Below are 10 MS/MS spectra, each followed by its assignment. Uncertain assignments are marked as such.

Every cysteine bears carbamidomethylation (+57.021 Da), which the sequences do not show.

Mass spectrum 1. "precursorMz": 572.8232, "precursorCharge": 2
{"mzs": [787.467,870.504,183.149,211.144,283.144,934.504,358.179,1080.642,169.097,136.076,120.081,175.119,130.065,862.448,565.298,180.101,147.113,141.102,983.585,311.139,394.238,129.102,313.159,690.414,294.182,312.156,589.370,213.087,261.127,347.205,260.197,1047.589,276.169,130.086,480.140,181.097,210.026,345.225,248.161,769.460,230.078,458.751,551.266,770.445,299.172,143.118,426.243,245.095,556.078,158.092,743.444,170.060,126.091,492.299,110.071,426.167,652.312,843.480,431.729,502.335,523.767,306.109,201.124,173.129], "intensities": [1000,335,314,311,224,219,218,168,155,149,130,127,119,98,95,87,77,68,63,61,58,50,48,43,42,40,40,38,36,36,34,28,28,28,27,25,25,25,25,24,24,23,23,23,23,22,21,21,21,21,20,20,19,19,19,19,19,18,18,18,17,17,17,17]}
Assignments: 158.09 y1-NH3 | 175.12 y1 | 183.15 a2 | 211.14 b2 | 245.10 int. M[Oxidation]P | 261.13 int. LM[Oxidation] | 294.18 b3-CH4SO | 358.18 b3 | 394.24 y7²⁺ | 458.75 y8-H2O²⁺ | 502.34 y4 | 589.37 y5 | 690.41 y6 | 769.46 y7-H2O | 770.45 y7-NH3 | 787.47 y7 | 870.50 y8-CH4SO | 934.50 y8 | 983.59 y9-CH4SO | 1047.59 y9
What it could be:
1. PLM[Oxidation]PTSTILR [high]
Modifications: oxidation on M3
Bond coverage: 7 of 9
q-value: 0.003
Observed mass: 1143.632 Da
Residues whose order the peaks leave open: T7-L9

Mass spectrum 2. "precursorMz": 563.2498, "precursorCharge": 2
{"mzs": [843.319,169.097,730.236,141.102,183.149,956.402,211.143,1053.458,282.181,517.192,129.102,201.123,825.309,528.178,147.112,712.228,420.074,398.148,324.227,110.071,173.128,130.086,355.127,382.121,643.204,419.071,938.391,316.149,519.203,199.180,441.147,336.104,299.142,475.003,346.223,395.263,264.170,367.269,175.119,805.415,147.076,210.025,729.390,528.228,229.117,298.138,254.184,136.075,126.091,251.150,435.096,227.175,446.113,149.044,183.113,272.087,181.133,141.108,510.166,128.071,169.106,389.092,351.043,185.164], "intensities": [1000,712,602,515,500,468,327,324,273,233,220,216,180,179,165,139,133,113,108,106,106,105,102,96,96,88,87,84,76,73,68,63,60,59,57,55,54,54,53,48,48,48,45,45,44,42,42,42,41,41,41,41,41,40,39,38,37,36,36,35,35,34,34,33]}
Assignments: no assignments
What it could be: no peptide assigned
Observed mass: 1124.485 Da

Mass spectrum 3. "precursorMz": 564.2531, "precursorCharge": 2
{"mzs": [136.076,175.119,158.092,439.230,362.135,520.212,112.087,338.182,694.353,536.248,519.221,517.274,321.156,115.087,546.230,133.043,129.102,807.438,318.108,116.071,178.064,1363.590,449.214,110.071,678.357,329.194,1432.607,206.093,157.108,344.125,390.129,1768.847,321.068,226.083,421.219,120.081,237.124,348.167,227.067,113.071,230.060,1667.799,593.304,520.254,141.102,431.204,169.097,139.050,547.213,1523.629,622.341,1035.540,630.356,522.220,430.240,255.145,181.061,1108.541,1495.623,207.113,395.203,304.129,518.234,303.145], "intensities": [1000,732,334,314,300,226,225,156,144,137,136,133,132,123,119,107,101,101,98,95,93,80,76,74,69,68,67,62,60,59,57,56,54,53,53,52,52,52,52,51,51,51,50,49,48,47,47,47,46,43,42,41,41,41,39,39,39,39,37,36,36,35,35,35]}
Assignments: 112.09 imm R-NH3 | 133.04 a1 | 136.08 imm Y | 157.11 y1-H2O | 158.09 y1-NH3 | 175.12 y1 | 321.07 b2 | 321.16 y2-NH3 | 338.18 y2 | 593.30 y5 | 694.35 y6 | 807.44 y7
What it could be:
1. CCITAAP[Oxidation]YR [medium]
Observed mass: 1126.492 Da

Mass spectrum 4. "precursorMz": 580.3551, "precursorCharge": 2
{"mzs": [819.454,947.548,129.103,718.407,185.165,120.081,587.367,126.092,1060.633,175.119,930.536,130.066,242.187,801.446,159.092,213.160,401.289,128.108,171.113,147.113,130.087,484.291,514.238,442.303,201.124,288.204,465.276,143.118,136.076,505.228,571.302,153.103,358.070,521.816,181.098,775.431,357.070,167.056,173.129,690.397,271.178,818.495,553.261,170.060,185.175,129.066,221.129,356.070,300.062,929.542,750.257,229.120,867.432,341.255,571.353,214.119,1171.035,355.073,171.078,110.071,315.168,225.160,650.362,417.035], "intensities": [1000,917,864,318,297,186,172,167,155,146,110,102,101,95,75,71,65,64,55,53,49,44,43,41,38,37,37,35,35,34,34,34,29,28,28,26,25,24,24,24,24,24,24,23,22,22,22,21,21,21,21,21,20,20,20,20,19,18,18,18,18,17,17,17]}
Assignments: 159.09 imm W | 175.12 y1 | 185.17 a2 | 213.16 b2 | 242.19 int. LK | 271.18 y2-NH3 | 288.20 y2 | 341.26 b3 | 401.29 y3 | 442.30 b4 | 465.28 y7-H2O²⁺ | 484.29 b8-H2O²⁺ | 521.82 y8-H2O²⁺ | 571.35 precursor-H2O²⁺ | 587.37 y4 | 718.41 y5 | 801.45 y6-H2O | 819.45 y6 | 929.54 y7-H2O | 947.55 y7 | 1060.63 y8
What it could be:
1. VLKTMWLLR [high]
Modifications: none
Bond coverage: 8 of 8
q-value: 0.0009
Observed mass: 1158.696 Da
Residues whose order the peaks leave open: none

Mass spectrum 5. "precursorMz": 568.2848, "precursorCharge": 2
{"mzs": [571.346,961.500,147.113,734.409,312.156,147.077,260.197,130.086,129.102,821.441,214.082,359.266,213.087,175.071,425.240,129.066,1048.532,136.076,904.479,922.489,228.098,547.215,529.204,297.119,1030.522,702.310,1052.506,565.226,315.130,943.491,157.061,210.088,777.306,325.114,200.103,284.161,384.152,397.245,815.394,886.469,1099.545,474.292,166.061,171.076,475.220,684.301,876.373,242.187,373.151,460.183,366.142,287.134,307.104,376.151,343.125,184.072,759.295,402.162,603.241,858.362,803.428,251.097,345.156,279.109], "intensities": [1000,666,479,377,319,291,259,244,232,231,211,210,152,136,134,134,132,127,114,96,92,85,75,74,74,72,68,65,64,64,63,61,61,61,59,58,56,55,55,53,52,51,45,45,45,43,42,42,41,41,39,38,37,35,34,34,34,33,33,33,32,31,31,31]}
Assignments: 129.10 y1-H2O | 130.09 y1-NH3 | 136.08 imm Y | 147.08 a2 | 147.11 y1 | 157.06 b2-H2O | 171.08 int. T[Dehydrated]S | 175.07 b2 | 210.09 int. SGT[Dehydrated]-H2O | 213.09 int. PD | 214.08 b3-H2O | 228.10 int. SGT[Dehydrated] | 242.19 y2-H2O | 260.20 y2 | 287.13 a4 | 297.12 b4-H2O | 312.16 int. PDV | 315.13 b4 | 359.27 y3 | 376.15 int. YPD | 384.15 b5-H2O | 402.16 b5 | 425.24 int. PDVL | 474.29 y4 | 475.22 int. YPDV | 547.22 b6-H2O | 565.23 b6 | 571.35 y5 | 734.41 y6 | 759.30 b8-H2O | 777.31 b8 | 803.43 y7-H2O | 821.44 y7 | 858.36 b9-H2O | 876.37 b9 | 886.47 y8-H2O | 904.48 y8 | 943.49 y9-H2O | 961.50 y9 | 1030.52 y10-H2O | 1048.53 y10
What it could be:
1. SSGT[Dehydrated]SYPDVLK [fairly high]
Modifications: dehydration on T4
Bond coverage: 10 of 10
Observed mass: 1134.555 Da
Residues whose order the peaks leave open: none

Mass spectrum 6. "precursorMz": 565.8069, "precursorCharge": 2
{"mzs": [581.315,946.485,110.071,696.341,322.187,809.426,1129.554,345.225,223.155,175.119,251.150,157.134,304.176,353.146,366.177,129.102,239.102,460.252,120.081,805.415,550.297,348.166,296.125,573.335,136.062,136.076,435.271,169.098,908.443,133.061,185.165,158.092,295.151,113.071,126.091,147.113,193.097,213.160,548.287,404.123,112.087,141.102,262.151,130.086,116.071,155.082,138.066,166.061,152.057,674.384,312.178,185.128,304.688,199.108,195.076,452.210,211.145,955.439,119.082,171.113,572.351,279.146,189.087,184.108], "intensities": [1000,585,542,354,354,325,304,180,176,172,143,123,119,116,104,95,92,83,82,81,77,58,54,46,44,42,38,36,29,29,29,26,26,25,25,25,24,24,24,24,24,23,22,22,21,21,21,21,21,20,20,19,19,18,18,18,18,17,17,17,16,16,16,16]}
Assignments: 110.07 imm H | 112.09 imm R-NH3 | 141.10 int. PA-CO | 157.13 a2 | 158.09 y1-NH3 | 169.10 int. PA | 175.12 y1 | 185.13 b2 | 223.16 int. IH-CO | 251.15 int. IH | 295.15 y2-NH3 | 304.18 b3-H2O | 312.18 y2 | 322.19 b3 | 366.18 int. HID | 435.27 b4 | 550.30 b5 | 581.32 y5 | 696.34 y6 | 809.43 y7 | 946.49 y8
What it could be:
1. AIHIDPATHR [high]
Modifications: none
Bond coverage: 6 of 9
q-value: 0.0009
Observed mass: 1129.599 Da
Residues whose order the peaks leave open: A1-I2, P6-T8

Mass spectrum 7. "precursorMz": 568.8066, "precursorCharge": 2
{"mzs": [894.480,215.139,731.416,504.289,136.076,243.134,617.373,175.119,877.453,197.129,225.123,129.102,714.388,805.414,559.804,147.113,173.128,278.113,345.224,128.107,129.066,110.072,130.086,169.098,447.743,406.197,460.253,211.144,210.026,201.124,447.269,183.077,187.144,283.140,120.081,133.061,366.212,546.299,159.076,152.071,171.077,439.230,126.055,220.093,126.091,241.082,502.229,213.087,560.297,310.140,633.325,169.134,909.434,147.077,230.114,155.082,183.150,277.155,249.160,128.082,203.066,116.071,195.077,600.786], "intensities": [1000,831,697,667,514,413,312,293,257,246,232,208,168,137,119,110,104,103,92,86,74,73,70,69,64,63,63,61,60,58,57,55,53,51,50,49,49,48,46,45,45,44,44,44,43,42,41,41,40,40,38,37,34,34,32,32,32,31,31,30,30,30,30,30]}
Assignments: 136.08 imm Y | 175.12 y1 | 215.14 a2 | 225.12 b2-H2O | 243.13 b2 | 249.16 int. LY-CO | 277.16 int. LY | 278.11 int. YN | 366.21 y7²⁺ | 406.20 b3 | 439.23 y8-NH3²⁺ | 447.27 y4 | 447.74 y8²⁺ | 502.23 b4-H2O | 504.29 y5 | 559.80 precursor-H2O²⁺ | 560.30 precursor-NH3²⁺ | 617.37 y6 | 633.33 b5 | 714.39 y7-NH3 | 731.42 y7 | 877.45 y8-NH3 | 894.48 y8
What it could be:
1. [Acetyl]-SLYNLGGSKR [medium]
Observed mass: 1135.599 Da

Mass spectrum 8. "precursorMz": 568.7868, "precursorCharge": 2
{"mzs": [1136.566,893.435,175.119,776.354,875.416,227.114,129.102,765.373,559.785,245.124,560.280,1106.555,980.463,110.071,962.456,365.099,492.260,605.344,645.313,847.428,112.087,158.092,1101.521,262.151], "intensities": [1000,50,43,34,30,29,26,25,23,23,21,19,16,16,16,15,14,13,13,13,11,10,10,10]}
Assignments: 112.09 imm R-NH3 | 158.09 y1-NH3 | 175.12 y1 | 227.11 b2-NH3 | 245.12 y2-NH3 | 262.15 y2 | 492.26 y4 | 559.79 precursor-H2O²⁺ | 605.34 y5 | 645.31 b5 | 765.37 y6 | 776.35 b6 | 847.43 a7 | 875.42 b7 | 893.44 y7 | 962.46 b8 | 1136.57 precursor
What it could be:
1. SRQCLMVSR [high]
Modifications: only the fixed ones
Bond coverage: 7 of 8
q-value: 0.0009
Observed mass: 1135.559 Da
Residues whose order the peaks leave open: S1-R2

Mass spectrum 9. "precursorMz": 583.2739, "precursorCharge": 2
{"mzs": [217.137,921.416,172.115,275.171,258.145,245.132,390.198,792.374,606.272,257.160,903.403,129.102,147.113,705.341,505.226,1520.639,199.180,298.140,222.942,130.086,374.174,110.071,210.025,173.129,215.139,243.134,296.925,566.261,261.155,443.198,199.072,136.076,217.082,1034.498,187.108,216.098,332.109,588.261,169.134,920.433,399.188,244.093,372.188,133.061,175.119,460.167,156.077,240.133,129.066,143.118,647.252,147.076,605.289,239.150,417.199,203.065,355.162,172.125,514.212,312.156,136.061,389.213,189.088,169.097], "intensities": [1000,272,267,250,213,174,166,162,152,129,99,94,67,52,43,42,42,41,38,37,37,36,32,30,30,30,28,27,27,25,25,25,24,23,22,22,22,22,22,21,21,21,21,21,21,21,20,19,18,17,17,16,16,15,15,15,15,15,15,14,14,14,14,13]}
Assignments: 129.10 y1-H2O | 130.09 y1-NH3 | 147.11 y1 | 169.10 int. SV-H2O | 187.11 int. SV | 189.09 int. ES-CO | 199.07 int. ES-H2O | 215.14 int. IE-CO | 216.10 int. N[Deamidated]Q-CO | 217.08 int. ES | 217.14 a2 | 243.13 int. IE | 244.09 int. N[Deamidated]Q | 245.13 b2 | 257.16 y2-H2O | 258.15 y2-NH3 | 275.17 y2 | 332.11 int. TDN[Deamidated] | 372.19 y3-H2O | 374.17 b3 | 390.20 y3 | 417.20 int. ESVT | 443.20 b4-H2O | 460.17 int. TDN[Deamidated]Q | 505.23 y4 | 588.26 y5-H2O | 606.27 y5 | 705.34 y6 | 792.37 y7 | 903.40 y8-H2O | 921.42 y8 | 1034.50 y9
What it could be:
1. MIESVTDN[Deamidated]QK [high]
Modifications: deamidation on N8
Bond coverage: 9 of 9
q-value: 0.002
Observed mass: 1164.533 Da
Residues whose order the peaks leave open: none

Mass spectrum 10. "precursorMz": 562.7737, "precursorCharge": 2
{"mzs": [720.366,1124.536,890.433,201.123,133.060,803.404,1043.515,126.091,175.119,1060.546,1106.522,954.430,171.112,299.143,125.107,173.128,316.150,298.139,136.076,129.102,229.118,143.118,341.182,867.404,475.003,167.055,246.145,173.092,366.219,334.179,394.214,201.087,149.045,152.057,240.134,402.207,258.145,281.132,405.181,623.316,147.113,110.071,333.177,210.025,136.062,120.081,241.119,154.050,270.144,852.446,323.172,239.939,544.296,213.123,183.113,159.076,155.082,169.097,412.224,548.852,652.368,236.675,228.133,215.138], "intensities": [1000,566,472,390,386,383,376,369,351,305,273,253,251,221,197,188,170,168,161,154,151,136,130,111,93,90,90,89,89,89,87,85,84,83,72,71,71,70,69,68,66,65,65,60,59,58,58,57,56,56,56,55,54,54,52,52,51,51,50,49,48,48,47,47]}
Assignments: 120.08 imm F | 143.12 a1 | 171.11 b1 | 175.12 y1 | 240.13 b2-H2O | 241.12 b2-NH3 | 258.15 b2 | 341.18 b3-CH4SO | 405.18 b3 | 623.32 y5 | 720.37 y6 | 803.40 y7-CH4SO | 867.40 y7 | 890.43 y8-CH4SO | 954.43 y8 | 1124.54 precursor
What it could be:
1. [Acetyl]-KSM[Oxidation]PSFVDR [fairly high]
Modifications: acetylation on the N-terminus and oxidation on M3
Bond coverage: 5 of 8
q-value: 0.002
Observed mass: 1123.533 Da
Residues whose order the peaks leave open: S5-D8

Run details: This one is from Homo sapiens. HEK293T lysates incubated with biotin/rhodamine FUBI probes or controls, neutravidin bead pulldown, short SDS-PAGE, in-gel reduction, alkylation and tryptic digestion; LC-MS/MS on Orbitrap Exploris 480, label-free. Digest: trypsin. What were the spectra measured on? Orbitrap Exploris 480. Where isotope peaks gave a fragment's charge, it was converted to its singly charged m/z.